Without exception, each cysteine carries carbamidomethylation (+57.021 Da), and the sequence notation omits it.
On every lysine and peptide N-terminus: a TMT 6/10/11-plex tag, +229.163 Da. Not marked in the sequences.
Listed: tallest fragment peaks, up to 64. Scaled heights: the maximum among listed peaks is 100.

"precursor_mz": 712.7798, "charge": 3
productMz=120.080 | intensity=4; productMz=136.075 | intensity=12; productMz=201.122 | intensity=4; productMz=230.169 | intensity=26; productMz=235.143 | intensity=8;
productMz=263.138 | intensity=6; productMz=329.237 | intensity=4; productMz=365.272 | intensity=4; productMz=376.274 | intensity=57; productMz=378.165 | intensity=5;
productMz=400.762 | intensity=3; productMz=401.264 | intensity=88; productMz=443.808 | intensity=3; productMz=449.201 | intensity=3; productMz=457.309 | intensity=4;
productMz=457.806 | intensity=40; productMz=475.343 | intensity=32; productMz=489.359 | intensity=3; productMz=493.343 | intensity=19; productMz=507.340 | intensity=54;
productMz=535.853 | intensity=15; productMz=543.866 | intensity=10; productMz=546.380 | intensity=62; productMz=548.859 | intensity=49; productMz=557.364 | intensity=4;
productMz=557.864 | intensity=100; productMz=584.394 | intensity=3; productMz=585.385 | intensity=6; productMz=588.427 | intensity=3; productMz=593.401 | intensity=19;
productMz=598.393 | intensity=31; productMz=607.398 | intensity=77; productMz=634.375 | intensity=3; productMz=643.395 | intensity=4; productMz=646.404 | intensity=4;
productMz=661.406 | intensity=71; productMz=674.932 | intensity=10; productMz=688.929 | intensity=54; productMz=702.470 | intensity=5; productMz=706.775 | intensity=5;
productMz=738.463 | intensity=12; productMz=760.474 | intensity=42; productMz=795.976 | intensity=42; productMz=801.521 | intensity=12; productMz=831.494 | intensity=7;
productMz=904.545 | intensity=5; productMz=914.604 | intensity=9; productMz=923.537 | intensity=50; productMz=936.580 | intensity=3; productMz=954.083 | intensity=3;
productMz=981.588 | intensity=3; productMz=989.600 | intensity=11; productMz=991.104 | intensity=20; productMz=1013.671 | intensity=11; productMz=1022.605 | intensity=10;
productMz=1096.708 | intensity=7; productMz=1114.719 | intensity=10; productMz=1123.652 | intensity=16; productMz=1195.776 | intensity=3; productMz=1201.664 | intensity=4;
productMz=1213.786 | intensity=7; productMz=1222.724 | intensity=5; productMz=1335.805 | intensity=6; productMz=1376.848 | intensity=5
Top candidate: VKDLVTVYVDAVK (0.99)
Error: +0.1 ppm | Matched intensity: 86% | Backbone bonds with an ion: 11 of 12 | Protein match: Apolipoprotein A-I (APOA1, A0ABI7YH13) | Protein positions: 84-96 | Precursor neutral mass: 2135.318 Da | Residues the ladder does not order: K2-D3
Fragment annotation: 136.08 -> Y immonium, 201.12 -> internal VT, 230.17 -> cleaved tag, 235.14 -> internal VY-28, 263.14 -> internal VY, 329.24 -> b1, 376.27 -> y1, 378.17 -> internal YVD, 401.26 -> b3^2+, 449.20 -> internal YVDA, 457.81 -> b4^2+, 475.34 -> y2, 507.34 -> b5^2+, 546.38 -> y3, 548.86 -> b6-18^2+, 557.86 -> b6^2+, 598.39 -> b7-18^2+, 607.40 -> b7^2+, 643.40 -> y4-18, 661.41 -> y4, 688.93 -> b8^2+, 706.78 -> precursor-18^3+, 738.46 -> b9^2+, 760.47 -> y5, 795.98 -> b10^2+, 801.52 -> b3, 831.49 -> b11^2+, 904.55 -> y12^2+, 914.60 -> b4, 923.54 -> y6, 1013.67 -> b5, 1022.61 -> y7, 1096.71 -> b6-18, 1114.72 -> b6, 1123.65 -> y8, 1195.78 -> b7-18, 1213.79 -> b7, 1222.72 -> y9, 1335.81 -> y10, 1376.85 -> b8

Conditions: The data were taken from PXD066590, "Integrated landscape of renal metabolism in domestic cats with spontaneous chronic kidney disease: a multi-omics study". The material is from Felis catus. Sample conditions: material: kidney cortex. Protease: trypsin. The instrument in this experiment was Orbitrap Fusion Lumos.